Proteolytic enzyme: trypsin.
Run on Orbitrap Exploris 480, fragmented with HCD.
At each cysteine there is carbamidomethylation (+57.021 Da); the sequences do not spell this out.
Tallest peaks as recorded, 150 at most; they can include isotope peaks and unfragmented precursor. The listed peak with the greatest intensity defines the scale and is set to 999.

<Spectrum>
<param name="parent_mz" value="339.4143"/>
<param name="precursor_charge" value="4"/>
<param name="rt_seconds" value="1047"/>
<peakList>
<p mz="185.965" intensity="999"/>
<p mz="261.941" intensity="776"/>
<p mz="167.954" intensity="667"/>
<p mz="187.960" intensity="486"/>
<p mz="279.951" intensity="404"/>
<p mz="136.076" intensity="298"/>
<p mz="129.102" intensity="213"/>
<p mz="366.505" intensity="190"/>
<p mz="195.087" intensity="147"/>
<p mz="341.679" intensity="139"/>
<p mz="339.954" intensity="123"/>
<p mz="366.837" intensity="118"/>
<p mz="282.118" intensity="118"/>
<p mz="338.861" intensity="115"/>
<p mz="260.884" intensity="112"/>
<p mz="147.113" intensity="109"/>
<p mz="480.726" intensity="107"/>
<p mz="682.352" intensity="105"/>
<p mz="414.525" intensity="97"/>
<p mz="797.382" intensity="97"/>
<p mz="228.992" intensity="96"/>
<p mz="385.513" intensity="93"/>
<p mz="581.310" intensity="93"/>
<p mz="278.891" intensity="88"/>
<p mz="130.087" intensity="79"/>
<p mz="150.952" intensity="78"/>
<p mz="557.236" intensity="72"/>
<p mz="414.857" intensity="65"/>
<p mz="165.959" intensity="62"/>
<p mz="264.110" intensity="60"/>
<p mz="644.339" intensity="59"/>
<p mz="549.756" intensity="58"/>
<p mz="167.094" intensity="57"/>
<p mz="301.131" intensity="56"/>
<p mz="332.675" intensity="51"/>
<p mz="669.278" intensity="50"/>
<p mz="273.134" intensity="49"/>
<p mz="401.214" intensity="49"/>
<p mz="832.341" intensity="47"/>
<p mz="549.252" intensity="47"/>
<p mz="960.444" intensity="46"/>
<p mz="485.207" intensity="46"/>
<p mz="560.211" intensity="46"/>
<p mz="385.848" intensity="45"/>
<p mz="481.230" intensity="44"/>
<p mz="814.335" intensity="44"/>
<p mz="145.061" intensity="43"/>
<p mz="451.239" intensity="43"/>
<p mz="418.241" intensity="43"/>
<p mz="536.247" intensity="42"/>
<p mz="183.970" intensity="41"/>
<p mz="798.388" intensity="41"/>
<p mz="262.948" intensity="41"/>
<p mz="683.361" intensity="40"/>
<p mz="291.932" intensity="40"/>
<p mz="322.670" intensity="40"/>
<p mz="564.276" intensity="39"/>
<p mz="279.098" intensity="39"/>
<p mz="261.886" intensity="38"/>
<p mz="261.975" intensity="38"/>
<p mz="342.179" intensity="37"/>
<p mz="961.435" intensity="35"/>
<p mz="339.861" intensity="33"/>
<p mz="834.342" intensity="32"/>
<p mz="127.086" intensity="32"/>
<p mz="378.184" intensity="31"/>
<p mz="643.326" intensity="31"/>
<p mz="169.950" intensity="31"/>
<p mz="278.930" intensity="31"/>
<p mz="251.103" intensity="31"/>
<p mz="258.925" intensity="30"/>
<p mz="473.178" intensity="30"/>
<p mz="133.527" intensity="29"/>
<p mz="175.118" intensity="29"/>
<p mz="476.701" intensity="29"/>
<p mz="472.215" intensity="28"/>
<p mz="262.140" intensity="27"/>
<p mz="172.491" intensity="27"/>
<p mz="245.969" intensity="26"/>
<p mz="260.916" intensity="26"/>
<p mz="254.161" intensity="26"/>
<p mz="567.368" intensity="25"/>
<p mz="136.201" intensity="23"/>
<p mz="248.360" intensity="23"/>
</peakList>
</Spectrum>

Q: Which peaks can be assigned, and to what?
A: 147.113 y_1 | 262.140 y_2 | 418.241 y_3 | 581.310 y_4 | 682.352 y_5 | 341.679 y_5(2+) | 797.382 y_6 | 960.444 y_7 | 480.726 y_7(2+) | 549.252 y_8(2+) | 366.505 y_8(3+) | 385.513 y_9(3+) | 414.525 y_10(3+) | 129.102 y_1-H2O | 130.087 y_1-NH3 | 401.214 y_3-NH3 | 564.276 y_4-NH3 | 332.675 y_5-H2O(2+) | 472.215 y_7-NH3(2+) | 264.110 int SGH-H2O | 282.118 int SGH | 473.178 int GHYD | 536.247 int DTYR | 136.076 Imm-Y | 342.179 y_5(2+) M+1 | 366.837 y_8(3+) M+1 | 385.848 y_9(3+) M+1 | 414.857 y_10(3+) M+1 | 481.230 y_7(2+) M+1 | 549.756 y_8(2+) M+1 | 683.361 y_5 M+1 | 798.388 y_6 M+1

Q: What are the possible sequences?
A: {"ISGHYDTYRDK": 0.99}

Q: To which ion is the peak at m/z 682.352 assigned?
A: Ion: y_5. m/z: 682.352. Corresponds to the last 5 residues (TYRDK), charge 1+.

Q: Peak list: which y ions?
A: y1, y2, y3, y4, y5, y6, y7, y8, y9 and y10.

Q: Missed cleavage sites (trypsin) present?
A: The sequence shows 1: after R9.

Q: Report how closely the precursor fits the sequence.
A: By calculation the m/z is 339.4151, which means an error of -2.4 ppm.